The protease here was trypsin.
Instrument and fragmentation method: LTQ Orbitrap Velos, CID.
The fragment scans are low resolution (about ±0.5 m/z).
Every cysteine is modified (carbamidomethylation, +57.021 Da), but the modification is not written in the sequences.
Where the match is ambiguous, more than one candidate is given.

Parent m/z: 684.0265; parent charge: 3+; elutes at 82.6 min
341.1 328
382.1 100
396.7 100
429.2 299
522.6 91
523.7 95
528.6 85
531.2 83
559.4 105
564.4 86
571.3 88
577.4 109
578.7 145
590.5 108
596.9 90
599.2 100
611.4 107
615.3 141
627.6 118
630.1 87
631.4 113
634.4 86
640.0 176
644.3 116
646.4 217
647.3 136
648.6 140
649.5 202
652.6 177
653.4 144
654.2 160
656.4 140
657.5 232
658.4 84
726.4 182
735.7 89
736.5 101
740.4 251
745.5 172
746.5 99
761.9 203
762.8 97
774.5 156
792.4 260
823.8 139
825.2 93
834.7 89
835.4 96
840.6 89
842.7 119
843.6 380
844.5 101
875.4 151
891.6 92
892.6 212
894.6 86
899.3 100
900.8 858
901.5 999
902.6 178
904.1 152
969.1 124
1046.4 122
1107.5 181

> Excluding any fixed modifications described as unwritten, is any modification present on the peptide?
Yes, the peptide has a heavy SILAC label on K2, a heavy SILAC label on R12 and a heavy SILAC label on K17.

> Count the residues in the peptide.
Number of residues: 17.

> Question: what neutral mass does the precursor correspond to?
2049.058 Da [(m/z − 1.00728) × 3].

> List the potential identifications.
LK(+8)DYAFIHFDER(+10)DGAVK(+8)
Confidence in the match: very high, 99%

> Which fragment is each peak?
382.1 -> y4 or b9(3+) | 599.2 -> b5 | 630.1 -> b10(2+) | 646.4 -> y6-NH3 or y16(3+) | 726.4 -> y12(2+) | 761.9 -> y13(2+) | 792.4 -> y7 | 843.6 -> y14(2+) | 900.8 -> y15(2+) | 969.1 -> y16(2+)

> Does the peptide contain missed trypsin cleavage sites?
None present.

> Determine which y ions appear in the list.
y7, y12, y13, y14, y15 and y16.